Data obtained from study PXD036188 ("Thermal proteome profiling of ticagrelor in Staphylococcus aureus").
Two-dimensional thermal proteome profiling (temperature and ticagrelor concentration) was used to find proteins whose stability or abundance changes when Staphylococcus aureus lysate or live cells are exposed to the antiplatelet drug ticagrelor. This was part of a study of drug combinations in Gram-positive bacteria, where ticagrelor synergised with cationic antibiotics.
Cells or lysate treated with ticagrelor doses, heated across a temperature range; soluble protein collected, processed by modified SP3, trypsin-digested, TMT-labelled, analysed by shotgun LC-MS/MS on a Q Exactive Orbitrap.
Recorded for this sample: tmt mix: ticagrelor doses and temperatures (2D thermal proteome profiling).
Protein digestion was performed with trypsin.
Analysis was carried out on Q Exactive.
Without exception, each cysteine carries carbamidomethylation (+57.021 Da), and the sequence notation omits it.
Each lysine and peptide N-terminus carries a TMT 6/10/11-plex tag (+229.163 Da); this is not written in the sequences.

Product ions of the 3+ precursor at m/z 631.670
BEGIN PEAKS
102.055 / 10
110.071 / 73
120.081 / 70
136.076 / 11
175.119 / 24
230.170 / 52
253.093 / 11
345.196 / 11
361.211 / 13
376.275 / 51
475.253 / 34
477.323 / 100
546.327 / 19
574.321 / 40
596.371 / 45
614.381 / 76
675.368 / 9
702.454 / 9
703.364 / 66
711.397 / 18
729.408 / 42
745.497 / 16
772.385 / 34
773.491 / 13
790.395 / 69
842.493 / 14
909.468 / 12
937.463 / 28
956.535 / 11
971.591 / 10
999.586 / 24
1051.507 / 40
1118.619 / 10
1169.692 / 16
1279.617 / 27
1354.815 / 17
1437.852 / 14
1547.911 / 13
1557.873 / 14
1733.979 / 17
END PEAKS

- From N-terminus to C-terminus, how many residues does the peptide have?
  A total of 12 residues.

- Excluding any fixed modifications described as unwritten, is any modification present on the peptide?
  No, none to report.

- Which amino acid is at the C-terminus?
  Lysine, symbol K.

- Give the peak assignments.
  y1 376.275 | y2 477.323 | y3 614.381 | y4 729.408 | y5 842.493 | y6 956.535 | b1 361.211 | b2 475.253 | b3 574.321 | b4 703.364 | b5 790.395 | b6 937.463 | b7 1051.507 | b9 1279.617 | y3-H2O 596.371 | y4-H2O 711.397 | b5-H2O 772.385 | a3 546.327 | a4 675.368 | a6 909.468 | internal DH 253.093 | imm(E) 102.055 | imm(H) 110.071 | imm(F) 120.081 | tag ion 230.170

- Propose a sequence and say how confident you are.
  MNVESFNLDHTK (high, 99%)

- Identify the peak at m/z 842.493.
  The ion at m/z 842.493 is y5, corresponding to the last 5 residues (LDHTK), charge 1+.